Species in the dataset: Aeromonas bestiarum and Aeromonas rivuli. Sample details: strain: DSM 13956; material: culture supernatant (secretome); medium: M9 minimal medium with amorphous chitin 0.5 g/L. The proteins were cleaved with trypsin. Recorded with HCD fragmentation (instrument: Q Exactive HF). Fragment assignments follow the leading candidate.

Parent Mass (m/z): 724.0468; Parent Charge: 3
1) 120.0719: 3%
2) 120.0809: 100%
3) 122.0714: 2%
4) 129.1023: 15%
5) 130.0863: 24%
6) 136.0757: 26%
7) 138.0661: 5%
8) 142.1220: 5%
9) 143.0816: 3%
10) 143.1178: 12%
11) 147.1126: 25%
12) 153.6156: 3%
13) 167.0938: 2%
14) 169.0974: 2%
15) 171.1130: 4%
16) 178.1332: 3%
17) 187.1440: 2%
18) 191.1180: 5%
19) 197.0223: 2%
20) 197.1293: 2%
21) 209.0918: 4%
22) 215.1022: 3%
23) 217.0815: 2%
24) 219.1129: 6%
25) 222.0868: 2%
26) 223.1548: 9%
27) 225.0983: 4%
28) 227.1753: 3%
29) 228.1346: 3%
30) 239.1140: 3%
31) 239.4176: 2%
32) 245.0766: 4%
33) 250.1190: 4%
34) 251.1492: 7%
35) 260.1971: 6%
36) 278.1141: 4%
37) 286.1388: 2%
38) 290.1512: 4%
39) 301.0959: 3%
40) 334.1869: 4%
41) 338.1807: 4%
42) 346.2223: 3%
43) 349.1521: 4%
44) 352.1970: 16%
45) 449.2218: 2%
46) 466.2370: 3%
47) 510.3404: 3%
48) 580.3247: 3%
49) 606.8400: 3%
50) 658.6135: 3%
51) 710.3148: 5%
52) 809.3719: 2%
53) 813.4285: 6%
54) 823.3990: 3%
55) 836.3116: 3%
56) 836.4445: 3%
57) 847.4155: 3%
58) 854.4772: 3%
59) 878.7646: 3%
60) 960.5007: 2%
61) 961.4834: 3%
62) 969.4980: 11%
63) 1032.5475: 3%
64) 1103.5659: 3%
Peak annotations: imm F at 120.08, y1-H2O at 129.10, y1-NH3 at 130.09, imm Y at 136.08, internal AA at 143.08, internal AV-CO at 143.12, y1 at 147.11, internal AV at 171.11, y3(2+) at 187.14, internal AF-CO at 191.12, b2-H2O at 197.13, internal VD at 215.10, internal DE-CO at 217.08, internal AF at 219.11, internal HI-CO at 223.15, internal SH at 225.10, internal LI at 227.18, internal IN at 228.13, internal TH at 239.11, internal DE at 245.08, internal NY-CO at 250.12, internal HI at 251.15, y2 at 260.20, internal NY at 278.11, internal AVD at 286.14, internal AFA at 290.15, b3-H2O at 334.19, internal SHL at 338.18, internal NYA at 349.15, b3 at 352.20, y4 at 510.34, b7 at 813.43, y7 at 854.48, b8 at 960.50, y8 at 969.50
Proposed peptide: ITHINYAFAAVDEQSHLIK
Confidence in the match: 99%
Modified residues: none; Formula: C99H152N26O29; Precursor mass error: -1.5 ppm; Intensity explained: 80%; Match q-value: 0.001; Precursor neutral mass: 2169.119 Da; Order not fixed by the main ion series: I1-H3, I4-A7, A9-V11, E13-S15